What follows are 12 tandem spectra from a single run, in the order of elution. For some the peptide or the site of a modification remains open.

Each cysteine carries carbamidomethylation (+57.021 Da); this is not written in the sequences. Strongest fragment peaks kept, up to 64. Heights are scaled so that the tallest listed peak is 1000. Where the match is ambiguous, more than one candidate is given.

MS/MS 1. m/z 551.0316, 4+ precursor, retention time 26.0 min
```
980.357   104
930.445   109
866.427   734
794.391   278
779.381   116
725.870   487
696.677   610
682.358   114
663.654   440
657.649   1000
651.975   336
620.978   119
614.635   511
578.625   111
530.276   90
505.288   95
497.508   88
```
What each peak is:
y18+++	663.654
y12++	682.358
y19+++	696.677
y13++	725.870
y7	779.381
y14++	794.391
y16++	866.427
y17++	930.445
Best match: IVEQGSHSELVSRPEGAYSR
Probability: 0.90
Modified residues: none; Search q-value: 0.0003; Observed mass: 2200.097 Da

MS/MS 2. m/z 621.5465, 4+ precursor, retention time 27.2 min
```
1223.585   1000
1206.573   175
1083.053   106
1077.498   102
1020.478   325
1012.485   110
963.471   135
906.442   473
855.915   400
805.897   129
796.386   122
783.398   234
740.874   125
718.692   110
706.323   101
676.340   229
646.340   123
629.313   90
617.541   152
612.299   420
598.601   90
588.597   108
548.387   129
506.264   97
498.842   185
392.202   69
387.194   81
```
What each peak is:
y3-H2O	387.194
y6++	392.202
y8++	506.264
y10++	612.299
y5-NH3	629.313
y5	646.340
y11++	676.340
y12++	740.874
y6	783.398
y13-H2O++	796.386
y14++	855.915
y15++	906.442
y16++	963.471
y17++	1020.478
y10-NH3	1206.573
y10	1223.585
Best match: NTDLNNTTEEKPDVEHQIEEK
Probability: 0.99
Modified residues: none; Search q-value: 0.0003; Observed mass: 2482.157 Da

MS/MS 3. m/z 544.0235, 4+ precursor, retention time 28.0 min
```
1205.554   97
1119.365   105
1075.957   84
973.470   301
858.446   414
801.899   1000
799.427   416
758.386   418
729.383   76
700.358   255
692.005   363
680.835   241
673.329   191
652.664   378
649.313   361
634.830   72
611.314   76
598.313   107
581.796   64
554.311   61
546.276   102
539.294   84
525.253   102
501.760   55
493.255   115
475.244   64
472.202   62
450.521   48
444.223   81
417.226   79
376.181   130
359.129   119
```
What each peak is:
y4	376.181
y5	475.244
y18+++	649.313
y20+++	692.005
y14++	758.386
y8	799.427
y15++	801.899
y16++	858.446
y18++	973.470
Best match: VGADDLSDSEKEKPNLVGDGK
Probability: 0.90
Modified residues: none; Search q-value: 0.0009; Observed mass: 2172.065 Da

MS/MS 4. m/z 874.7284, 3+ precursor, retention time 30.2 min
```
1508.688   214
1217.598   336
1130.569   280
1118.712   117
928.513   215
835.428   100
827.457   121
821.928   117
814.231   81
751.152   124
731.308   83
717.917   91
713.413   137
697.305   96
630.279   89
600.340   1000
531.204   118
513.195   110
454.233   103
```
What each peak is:
b5-H2O	513.195
b5	531.204
y5	600.340
b6	630.279
y6	713.413
b7	731.308
y7	827.457
y8	928.513
y10	1130.569
y11	1217.598
Best match: NGETEVTQEQSDSSSDTNLPQEVK
Probability: 0.90
Modified residues: none; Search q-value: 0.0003; Observed mass: 2621.163 Da

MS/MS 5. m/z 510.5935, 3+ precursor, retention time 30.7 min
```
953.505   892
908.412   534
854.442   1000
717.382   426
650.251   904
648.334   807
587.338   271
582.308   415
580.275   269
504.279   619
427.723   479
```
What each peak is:
y7++	427.723
y10-NH3++	582.308
y11++	648.334
y6	717.382
y7	854.442
y8	953.505
Best match: AYDQVVHDVDLQK
Probability: 0.90
Modified residues: none; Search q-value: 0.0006; Observed mass: 1528.759 Da

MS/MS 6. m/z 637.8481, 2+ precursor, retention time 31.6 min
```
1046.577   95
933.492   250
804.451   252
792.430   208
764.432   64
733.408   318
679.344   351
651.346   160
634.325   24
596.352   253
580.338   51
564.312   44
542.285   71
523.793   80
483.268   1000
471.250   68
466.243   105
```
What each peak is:
y5-NH3	466.243
b4	471.250
y5	483.268
y10++	523.793
b5	542.285
y11++	580.338
y6	596.352
a6	651.346
b6	679.344
y7	733.408
a7	764.432
b7	792.430
y8	804.451
y9	933.492
y10	1046.577
Best match: DLLEAHIPPGGR
Probability: 0.99
Modified residues: none; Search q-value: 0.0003; Observed mass: 1273.682 Da

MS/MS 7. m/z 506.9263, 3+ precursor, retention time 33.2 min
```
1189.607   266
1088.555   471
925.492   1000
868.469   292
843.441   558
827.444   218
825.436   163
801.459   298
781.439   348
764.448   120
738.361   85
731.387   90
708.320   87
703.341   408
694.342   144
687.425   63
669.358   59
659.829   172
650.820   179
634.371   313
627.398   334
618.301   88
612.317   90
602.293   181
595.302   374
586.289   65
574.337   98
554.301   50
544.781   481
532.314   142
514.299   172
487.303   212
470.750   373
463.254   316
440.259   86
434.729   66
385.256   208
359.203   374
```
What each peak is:
y3	359.203
y8++	463.254
y4	487.303
y9++	544.781
y10-H2O++	586.289
y10++	595.302
y5	634.371
y11-H2O++	650.820
y11++	659.829
y12-H2O++	694.342
y12++	703.341
y6	781.439
y7	868.469
y8	925.492
y9	1088.555
y10	1189.607
Best match: LSETYGSFFKPSR
Probability: 0.99
Modified residues: none; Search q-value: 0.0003; Observed mass: 1517.757 Da

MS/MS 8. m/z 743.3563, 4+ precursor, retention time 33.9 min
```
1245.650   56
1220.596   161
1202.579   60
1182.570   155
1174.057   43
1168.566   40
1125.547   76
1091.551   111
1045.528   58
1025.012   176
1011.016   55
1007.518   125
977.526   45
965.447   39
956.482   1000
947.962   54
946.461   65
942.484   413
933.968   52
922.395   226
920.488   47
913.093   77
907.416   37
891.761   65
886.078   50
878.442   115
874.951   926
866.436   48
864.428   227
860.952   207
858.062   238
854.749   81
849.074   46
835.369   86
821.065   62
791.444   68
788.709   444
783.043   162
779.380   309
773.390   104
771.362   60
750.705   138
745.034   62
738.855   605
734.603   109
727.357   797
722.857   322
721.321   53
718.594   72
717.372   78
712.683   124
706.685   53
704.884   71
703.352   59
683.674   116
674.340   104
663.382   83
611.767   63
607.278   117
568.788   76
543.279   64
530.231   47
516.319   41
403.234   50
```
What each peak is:
y9++	530.231
y5-CH4SO	543.279
y5	607.278
y10++	611.767
b17+++	683.674
b11++	704.884
b18+++	712.683
b6	717.372
y6	721.321
precursor-CH4SO++++	727.357
precursor-H2O++++	738.855
b19+++	750.705
y7-CH4SO	771.362
b20+++	788.709
b21+++	821.065
y7	835.369
y22+++	858.062
b7	864.428
b15-NH3++	866.436
b15++	874.951
b23+++	913.093
y8	922.395
b16-NH3++	947.962
b16++	956.482
b8	977.526
b17++	1025.012
b19++	1125.547
b20-NH3++	1174.057
b20++	1182.570
Best match: RLENFGFIQFRPGGEYHSNNPEM[Oxidation]SK
Probability: 0.99
Modified residues: oxidation on M23; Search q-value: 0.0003; Observed mass: 2969.396 Da

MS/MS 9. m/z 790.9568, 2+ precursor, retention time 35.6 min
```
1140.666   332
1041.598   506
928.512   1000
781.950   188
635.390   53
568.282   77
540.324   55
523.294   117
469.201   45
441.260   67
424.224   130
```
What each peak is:
b4-NH3	424.224
int PQEN	469.201
b5-NH3	523.294
b5	540.324
b6-H2O	635.390
precursor-H2O++	781.950
y8	928.512
y9	1041.598
y10	1140.666
Best match: QALQVLPQENVTLK
Probability: 0.60
Also possible: anything else [0.40]
Observed mass: 1579.899 Da

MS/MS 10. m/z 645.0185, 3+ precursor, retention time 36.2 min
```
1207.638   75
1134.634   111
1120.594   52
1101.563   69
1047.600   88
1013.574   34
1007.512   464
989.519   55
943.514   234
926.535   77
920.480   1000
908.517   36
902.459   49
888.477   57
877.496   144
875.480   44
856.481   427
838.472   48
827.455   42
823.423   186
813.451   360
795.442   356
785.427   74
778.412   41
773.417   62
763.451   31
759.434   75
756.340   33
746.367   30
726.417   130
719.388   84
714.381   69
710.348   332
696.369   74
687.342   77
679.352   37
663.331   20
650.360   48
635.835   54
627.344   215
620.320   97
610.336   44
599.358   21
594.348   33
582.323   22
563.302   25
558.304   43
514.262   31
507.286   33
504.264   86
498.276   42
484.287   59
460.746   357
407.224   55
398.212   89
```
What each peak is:
b8++	407.224
y8++	460.746
b10-H2O++	498.276
y9++	504.264
b10++	507.286
b5	514.262
a6	599.358
b6	627.344
int PLSM[Oxidation]LE	687.342
y6	710.348
b7	726.417
b8-H2O	795.442
b8	813.451
y7	823.423
y8-CH4SO	856.481
y8-H2O	902.459
b9-H2O	908.517
y8	920.480
b9	926.535
y9-CH4SO	943.514
y9	1007.512
b10	1013.574
y10	1120.594
y11	1207.638
Best match: SNKPSIVSISPLSM[Oxidation]LESK
Probability: 0.90
Modified residues: oxidation on M14; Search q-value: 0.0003; Observed mass: 1932.034 Da

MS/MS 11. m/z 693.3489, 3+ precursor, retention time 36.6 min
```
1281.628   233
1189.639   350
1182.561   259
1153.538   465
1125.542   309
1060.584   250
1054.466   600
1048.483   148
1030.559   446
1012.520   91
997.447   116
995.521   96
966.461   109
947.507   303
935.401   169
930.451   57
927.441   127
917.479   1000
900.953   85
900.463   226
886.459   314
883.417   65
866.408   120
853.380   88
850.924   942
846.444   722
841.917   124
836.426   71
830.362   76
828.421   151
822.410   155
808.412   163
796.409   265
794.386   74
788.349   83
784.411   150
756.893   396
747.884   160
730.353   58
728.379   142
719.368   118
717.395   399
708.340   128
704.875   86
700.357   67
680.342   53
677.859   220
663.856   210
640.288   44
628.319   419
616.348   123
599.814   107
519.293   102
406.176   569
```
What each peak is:
y5	616.348
y6-NH3	700.357
y6	717.395
b8-H2O	788.349
y7-H2O	828.421
y7	846.444
y8-NH3	900.463
y8	917.479
y17-H2O++	930.451
b9	935.401
y9	1030.559
b10	1048.483
Best match: SLQSSSESELLAETNNQLK
Probability: 0.90
Modified residues: none; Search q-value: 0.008; Observed mass: 2077.025 Da

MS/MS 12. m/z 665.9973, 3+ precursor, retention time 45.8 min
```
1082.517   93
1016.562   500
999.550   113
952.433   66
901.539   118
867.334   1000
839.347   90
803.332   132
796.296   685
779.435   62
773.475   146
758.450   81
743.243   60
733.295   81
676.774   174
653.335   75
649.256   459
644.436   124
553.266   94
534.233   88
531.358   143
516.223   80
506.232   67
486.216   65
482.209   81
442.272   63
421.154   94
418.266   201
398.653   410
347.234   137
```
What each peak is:
y3	347.234
b7++	398.653
y4	418.266
b4	421.154
y8-H2O++	442.272
b5-H2O	516.223
y5	531.358
b5	534.233
y6	644.436
b6	649.256
b12++	676.774
y7	773.475
b7	796.296
b8-CH4SO	803.332
b8	867.334
y8	901.539
y9-NH3	999.550
y9	1016.562
Best match: [Gln->pyro-Glu]-QDHGLDM[Oxidation]ALDQELIALSK
Probability: 0.99
Modified residues: cyclisation to pyroglutamate on the N-terminus and oxidation on M7; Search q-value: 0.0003; Observed mass: 1994.970 Da

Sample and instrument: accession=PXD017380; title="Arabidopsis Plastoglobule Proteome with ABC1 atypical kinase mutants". The sample was prepared from Arabidopsis thaliana. Sample conditions: strain: Col-0; time: 2.5 weeks growth; medium: soil, 16 hour photoperiod. The sample was digested using trypsin. Analysis was carried out on Q Exactive.